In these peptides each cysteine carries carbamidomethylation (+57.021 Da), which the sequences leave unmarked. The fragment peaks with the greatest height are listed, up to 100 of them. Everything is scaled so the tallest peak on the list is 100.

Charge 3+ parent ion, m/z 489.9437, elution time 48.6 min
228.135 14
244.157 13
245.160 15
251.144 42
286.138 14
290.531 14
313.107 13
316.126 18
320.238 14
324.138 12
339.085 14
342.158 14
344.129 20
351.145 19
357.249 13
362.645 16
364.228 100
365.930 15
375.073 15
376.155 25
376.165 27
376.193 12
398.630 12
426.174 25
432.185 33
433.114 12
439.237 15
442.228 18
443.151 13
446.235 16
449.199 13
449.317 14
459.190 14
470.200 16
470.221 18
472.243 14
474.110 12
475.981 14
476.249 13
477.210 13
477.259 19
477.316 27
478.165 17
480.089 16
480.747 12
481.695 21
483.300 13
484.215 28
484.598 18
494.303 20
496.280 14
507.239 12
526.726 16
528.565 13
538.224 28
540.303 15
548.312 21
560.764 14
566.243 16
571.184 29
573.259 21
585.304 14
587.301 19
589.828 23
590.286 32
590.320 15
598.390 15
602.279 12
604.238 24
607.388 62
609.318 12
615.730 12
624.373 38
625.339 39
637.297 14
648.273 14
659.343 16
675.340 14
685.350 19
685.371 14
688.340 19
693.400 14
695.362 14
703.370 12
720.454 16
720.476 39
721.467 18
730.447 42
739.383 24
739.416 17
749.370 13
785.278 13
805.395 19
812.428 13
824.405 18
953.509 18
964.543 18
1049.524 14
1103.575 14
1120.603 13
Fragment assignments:
ion	m/z
y3	357.249
b5-NH3	470.221
y4	494.303
y9^2+	548.312
y10-H2O^2+	589.828
y10-NH3^2+	590.320
y5	607.388
y6	720.476
y8-NH3	964.543
Peptide call: SAITNNFLLHLPK
Estimated confidence: probable
Other contenders: n/a
Formula: C68H110N18O18
Intensity explained: 12%

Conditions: Protein digestion was performed with trypsin. The measurements were made on timsTOF Pro.